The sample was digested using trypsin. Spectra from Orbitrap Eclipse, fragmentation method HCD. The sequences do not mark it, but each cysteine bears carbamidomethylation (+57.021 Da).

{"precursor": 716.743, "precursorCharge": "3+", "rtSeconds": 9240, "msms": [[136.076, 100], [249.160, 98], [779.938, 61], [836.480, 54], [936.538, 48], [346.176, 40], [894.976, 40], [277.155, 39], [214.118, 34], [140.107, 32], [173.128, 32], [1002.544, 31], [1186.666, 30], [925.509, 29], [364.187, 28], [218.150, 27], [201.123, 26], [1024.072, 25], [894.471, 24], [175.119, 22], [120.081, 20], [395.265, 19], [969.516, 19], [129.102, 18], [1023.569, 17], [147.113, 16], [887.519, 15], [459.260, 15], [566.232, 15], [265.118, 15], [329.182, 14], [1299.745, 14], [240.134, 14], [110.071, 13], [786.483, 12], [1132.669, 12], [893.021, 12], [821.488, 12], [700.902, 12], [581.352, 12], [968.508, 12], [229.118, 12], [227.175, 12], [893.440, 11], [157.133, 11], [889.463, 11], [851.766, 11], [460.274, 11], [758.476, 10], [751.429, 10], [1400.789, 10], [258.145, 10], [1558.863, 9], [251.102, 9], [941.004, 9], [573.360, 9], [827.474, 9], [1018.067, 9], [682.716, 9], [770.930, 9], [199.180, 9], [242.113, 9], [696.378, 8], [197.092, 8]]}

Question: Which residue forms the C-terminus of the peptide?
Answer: Lysine, K.

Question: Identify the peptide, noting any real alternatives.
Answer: LYSILGTTLK(prop)DEGKLLEAK
Reliability: strong

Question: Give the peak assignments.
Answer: [(129.102, "y1-H2O"), (136.076, "imm(Y)"), (147.113, "y1"), (199.180, "internal-IL-CO"), (201.123, "y2-NH3"), (218.150, "y2"), (227.175, "internal-IL"), (249.160, "a2"), (251.102, "internal-YS"), (277.155, "b2"), (329.182, "y3-H2O"), (346.176, "b3-H2O"), (364.187, "b3"), (459.260, "b4-H2O"), (460.274, "y4"), (573.360, "y5"), (700.902, "y12++"), (751.429, "y13++"), (758.476, "y7"), (770.930, "y14-H2O++"), (779.938, "y14++"), (827.474, "y15-H2O++"), (836.480, "y15++"), (887.519, "y8"), (893.021, "y16++"), (936.538, "y17++"), (1002.544, "y9"), (1018.067, "y18++"), (1186.666, "y10"), (1299.745, "y11"), (1400.789, "y12"), (1558.863, "y14")]

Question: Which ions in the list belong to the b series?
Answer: b2 and b3.